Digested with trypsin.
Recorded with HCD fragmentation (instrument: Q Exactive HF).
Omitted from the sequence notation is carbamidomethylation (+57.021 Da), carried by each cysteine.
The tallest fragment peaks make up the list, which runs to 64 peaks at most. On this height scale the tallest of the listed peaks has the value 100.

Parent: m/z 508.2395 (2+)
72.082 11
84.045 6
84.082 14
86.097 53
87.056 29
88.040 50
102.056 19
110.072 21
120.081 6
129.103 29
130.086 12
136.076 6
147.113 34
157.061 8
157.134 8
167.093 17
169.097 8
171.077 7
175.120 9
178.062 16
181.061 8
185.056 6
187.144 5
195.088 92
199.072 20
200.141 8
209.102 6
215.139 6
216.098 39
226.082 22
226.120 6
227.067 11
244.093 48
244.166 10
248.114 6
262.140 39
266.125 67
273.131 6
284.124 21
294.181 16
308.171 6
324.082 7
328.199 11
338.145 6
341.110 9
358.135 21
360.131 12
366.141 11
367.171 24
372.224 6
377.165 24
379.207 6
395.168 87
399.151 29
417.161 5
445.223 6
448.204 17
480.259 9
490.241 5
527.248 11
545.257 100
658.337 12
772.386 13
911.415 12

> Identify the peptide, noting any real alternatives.
NENLPADDK
Assignment confidence: 99%

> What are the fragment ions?
- y1+, 147.113
- y2+, 262.140
- y3+, 377.165
- y4+, 448.204
- y5+, 545.257
- y5++, 273.131
- y6+, 658.337
- y7+, 772.386
- b2+, 244.093
- b3+, 358.135
- y1-H2O+, 129.103
- y1-NH3+, 130.086
- y5-H2O+, 527.248
- b2-H2O+, 226.082
- b2-NH3+, 227.067
- b3-NH3+, 341.110
- a1+, 87.056
- a2+, 216.098
- PAD internal, 284.124
- PADD internal, 399.151
- Imm-E-H2O, 84.045
- Imm-K-NH3, 84.082
- Imm-L/I, 86.097
- Imm-D, 88.040
- Imm-E, 102.056

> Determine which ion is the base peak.
It is y5+ at m/z 545.257: the last 5 residues (PADDK), charge 1+.

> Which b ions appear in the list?
b2 and b3.

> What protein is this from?
Nuclear anchorage protein 1 (anc-1, Q9N4M4, Caenorhabditis elegans), residues 3058 to 3066.